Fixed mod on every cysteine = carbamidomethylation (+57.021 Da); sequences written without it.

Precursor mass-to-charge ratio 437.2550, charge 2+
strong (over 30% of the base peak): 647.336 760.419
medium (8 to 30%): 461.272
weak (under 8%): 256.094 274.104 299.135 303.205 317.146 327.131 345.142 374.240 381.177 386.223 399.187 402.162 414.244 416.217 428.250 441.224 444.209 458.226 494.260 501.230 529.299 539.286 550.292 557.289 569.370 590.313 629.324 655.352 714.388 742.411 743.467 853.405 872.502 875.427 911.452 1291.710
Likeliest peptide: LLGESAVGK - high, 99%
Modifications: none | Elemental formula: C38H68N10O13 | Calculated monoisotopic mass: 872.4967 Da | Error: -1.5 ppm | Specificity: one end was not made by the enzyme
What each peak is:
m/z 303.205: y3
m/z 374.240: y4
m/z 461.272: y5
m/z 590.313: y6
m/z 647.336: y7
m/z 760.419: y8
m/z 629.324: y7-H2O
m/z 742.411: y8-H2O
m/z 428.250: prec-H2O++
m/z 256.094: GES-H2O internal
m/z 274.104: GES internal
m/z 345.142: GESA internal

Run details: The sample was taken from Mus musculus. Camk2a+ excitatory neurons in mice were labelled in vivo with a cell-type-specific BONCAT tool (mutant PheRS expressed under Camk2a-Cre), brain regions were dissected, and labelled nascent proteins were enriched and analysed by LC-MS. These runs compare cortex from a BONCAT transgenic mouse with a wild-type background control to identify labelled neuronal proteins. Peptides were generated by digestion with trypsin. Measurements were performed with timsTOF Pro as the instrument.